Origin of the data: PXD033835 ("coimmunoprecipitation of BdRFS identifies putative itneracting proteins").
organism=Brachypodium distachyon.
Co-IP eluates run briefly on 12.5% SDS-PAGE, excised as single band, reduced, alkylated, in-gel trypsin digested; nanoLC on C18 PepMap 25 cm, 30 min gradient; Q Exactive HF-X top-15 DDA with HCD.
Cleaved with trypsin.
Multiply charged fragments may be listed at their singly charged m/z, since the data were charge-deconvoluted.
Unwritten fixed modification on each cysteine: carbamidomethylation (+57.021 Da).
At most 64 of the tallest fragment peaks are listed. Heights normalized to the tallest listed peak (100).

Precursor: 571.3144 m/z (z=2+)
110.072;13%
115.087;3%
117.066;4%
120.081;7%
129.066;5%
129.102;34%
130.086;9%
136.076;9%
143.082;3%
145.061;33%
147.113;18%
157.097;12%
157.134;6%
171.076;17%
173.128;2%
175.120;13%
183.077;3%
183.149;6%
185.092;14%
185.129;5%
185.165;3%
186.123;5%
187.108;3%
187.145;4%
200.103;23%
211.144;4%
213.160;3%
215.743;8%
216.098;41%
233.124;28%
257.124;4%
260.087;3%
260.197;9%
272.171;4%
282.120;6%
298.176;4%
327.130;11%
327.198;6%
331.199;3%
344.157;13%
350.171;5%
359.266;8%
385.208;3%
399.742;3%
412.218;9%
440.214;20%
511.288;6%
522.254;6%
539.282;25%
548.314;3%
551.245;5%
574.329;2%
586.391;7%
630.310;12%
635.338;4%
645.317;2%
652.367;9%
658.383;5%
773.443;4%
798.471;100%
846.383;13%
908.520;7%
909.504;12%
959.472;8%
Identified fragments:
- 147.113: y1 +K
- 260.197: y2 +I
- 359.266: y3 +V
- 586.391: y5 +NI
- 798.471: y7 +PD
- 399.742: y7²⁺
- 145.061: b2 +SG
- 216.098: b3 +A
- 344.157: b4 +Q
- 129.102: y1-H2O
- 130.086: y1-NH3
- 908.520: y8-H2O
- 909.504: y8-NH3
- 327.130: b4-NH3
- 117.066: a2
- 129.066: int(GA)
- 185.165: int(IV-CO)
- 200.103: int(AQ)
- 213.160: int(IV)
- 257.124: int(GAQ)
- 440.214: int(PDNI)
- 539.282: int(PDNIV)
- 652.367: int(PDNIVI)
Candidate: SGAQPDNIVIK [almost certain, 99%]
Elemental formula: C49H84N14O17; Calculated monoisotopic mass: 1140.6139 Da; Mass error: +0.3 ppm; Backbone bonds with an ion: 7 of 10; Protein: Pantothenate kinase 2 (LOC100839438, I1IS70); Position in protein: 166-176; Organism: Brachypodium distachyon; Measured neutral mass: 1140.614 Da